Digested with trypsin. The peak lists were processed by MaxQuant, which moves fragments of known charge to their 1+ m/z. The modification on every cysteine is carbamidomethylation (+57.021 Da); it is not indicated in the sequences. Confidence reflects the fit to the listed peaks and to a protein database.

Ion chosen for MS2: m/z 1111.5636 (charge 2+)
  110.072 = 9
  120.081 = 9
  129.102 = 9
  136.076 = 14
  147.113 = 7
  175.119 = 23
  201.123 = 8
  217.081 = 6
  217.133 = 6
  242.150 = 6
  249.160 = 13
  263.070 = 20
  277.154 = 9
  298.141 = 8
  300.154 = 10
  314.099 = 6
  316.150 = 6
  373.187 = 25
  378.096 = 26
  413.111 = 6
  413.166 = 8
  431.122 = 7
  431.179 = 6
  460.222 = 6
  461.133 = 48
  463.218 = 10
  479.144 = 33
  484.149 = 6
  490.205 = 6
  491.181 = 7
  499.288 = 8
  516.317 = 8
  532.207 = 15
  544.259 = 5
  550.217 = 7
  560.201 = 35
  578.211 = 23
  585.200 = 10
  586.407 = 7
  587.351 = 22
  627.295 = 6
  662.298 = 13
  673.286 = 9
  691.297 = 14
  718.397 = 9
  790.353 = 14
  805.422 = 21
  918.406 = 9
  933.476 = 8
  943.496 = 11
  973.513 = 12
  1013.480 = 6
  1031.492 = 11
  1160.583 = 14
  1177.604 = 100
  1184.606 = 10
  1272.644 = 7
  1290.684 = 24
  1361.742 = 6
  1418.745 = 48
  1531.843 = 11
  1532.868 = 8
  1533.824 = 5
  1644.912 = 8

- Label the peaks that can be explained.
  120.08: imm(F)
129.10: y1-H2O
147.11: y1
201.12: int. TV
217.08: int. DT
242.15: int. QL
263.07: b2
298.14: int. DTV-H2O
314.10: b3-CH4SO
316.15: int. DTV
373.19: int. PFQ
378.10: b3
431.18: int. DDTV
460.22: int. PFQS
461.13: b4-H2O
479.14: b4
499.29: y4-NH3
516.32: y4
550.22: a5
560.20: b5-H2O
578.21: b5
587.35: y5
627.30: b6-CH4SO
662.30: int. PFQSMA
673.29: b6-H2O
691.30: b6
718.40: y6
805.42: y7
933.48: y8
1160.58: y10-NH3
1177.60: y10
1290.68: y11
1418.75: y13
1531.84: y14
1644.91: y15

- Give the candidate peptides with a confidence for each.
  1. M[Oxidation]DDTVILGALPFQSMAQQLK (confidence 99%)

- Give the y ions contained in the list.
  y1, y4, y5, y6, y7, y8, y10, y11, y13, y14 and y15.

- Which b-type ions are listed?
  b2, b3, b4, b5 and b6.

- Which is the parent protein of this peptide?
  Phosphatidylglycerophosphatase and protein-tyrosine phosphatase 1 (LOC126910963, A0A9R0EVY9, Spodoptera frugiperda), residues 33 to 52.

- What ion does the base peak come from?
  mz=1177.604; ion=y10; description=the last 10 residues (PFQSMAQQLK), charge 1+